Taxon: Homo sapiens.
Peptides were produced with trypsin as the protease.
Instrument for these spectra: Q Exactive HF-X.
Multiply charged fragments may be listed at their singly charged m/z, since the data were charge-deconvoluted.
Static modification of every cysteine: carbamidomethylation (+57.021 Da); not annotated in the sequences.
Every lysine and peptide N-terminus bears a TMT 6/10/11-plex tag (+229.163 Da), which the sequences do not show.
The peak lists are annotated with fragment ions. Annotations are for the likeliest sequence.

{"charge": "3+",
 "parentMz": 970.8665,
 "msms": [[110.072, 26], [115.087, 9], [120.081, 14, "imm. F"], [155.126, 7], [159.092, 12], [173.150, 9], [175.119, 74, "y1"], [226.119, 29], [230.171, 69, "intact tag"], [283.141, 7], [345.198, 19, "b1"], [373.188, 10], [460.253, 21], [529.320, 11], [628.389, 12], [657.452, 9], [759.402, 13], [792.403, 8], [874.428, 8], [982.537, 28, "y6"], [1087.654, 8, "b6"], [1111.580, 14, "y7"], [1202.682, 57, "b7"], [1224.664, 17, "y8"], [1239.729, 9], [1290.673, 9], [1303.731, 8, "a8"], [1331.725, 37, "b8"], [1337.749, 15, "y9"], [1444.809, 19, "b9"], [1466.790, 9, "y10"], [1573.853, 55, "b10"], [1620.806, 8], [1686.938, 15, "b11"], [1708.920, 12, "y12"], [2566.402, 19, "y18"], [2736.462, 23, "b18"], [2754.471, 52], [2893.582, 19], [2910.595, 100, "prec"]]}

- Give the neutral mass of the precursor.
  The neutral mass is 2909.578 Da, from (m/z − 1.00728) × 3.

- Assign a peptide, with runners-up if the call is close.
  DGKTLNDELEIIEGMKFDR, probability 99%

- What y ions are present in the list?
  y1, y6, y7, y8, y9, y10, y12 and y18.

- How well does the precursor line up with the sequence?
  The error is 0.0 ppm, given a calculated m/z of 970.8665.